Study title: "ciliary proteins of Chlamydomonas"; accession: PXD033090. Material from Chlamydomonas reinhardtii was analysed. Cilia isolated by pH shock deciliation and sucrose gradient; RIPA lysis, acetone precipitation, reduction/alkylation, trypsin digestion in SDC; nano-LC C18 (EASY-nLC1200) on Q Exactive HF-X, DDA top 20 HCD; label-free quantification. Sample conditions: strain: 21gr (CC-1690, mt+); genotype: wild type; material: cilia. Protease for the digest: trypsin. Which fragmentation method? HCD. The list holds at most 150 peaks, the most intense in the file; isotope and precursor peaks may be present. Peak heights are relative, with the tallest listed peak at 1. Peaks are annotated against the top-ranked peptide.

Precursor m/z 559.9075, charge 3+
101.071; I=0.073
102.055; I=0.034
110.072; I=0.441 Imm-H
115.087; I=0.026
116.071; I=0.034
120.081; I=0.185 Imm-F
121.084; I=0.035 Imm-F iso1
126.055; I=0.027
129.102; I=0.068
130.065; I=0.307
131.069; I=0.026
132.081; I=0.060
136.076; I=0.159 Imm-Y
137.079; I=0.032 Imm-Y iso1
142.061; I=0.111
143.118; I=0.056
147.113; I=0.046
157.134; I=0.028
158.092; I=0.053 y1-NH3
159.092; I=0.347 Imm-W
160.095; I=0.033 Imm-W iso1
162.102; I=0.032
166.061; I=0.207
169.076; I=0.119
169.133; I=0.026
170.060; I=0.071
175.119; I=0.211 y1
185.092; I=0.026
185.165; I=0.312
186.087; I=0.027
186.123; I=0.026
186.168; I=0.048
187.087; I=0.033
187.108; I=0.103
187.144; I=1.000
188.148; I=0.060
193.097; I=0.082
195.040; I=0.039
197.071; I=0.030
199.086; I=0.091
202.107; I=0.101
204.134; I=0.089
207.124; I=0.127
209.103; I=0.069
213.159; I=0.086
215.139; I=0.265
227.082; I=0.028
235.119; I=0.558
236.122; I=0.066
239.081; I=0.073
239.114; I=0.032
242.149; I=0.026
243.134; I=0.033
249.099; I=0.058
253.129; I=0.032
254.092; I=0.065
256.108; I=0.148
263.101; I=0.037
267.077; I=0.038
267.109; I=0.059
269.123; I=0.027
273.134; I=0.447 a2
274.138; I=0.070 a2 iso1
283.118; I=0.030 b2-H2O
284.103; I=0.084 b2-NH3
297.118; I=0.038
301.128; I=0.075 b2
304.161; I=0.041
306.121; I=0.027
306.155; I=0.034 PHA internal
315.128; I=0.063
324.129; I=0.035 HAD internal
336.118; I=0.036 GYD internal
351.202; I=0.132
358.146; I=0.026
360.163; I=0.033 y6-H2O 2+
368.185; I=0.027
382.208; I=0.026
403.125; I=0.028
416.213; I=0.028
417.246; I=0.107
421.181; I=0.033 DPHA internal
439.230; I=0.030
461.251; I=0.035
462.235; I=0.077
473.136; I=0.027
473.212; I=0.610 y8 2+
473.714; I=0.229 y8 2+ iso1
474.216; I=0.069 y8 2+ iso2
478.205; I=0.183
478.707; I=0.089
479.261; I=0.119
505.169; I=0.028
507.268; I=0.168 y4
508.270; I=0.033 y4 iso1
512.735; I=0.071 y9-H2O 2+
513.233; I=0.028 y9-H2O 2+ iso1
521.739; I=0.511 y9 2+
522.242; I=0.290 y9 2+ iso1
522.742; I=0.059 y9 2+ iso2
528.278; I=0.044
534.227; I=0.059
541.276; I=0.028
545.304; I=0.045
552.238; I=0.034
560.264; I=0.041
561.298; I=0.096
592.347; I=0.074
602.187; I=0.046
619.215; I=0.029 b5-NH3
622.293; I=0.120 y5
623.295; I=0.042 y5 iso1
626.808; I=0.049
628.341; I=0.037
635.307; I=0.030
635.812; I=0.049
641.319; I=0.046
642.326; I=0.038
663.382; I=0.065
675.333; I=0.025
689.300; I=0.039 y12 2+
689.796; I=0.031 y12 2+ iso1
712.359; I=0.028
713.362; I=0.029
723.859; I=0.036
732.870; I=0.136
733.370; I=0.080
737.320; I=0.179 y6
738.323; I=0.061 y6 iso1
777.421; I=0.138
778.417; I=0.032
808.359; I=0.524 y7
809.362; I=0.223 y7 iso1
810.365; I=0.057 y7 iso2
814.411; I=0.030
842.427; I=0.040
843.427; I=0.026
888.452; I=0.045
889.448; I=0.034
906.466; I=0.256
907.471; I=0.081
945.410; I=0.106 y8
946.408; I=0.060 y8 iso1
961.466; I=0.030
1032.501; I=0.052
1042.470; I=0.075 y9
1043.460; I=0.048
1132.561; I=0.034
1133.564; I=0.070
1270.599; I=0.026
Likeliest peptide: NWGYDPHADDFNAR
Estimated probability: 99%
Chemical formula: C74H96N22O24 | Precursor mass error: +2.3 ppm | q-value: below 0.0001 | Species: Chlamydomonas reinhardtii | Precursor neutral mass: 1676.701 Da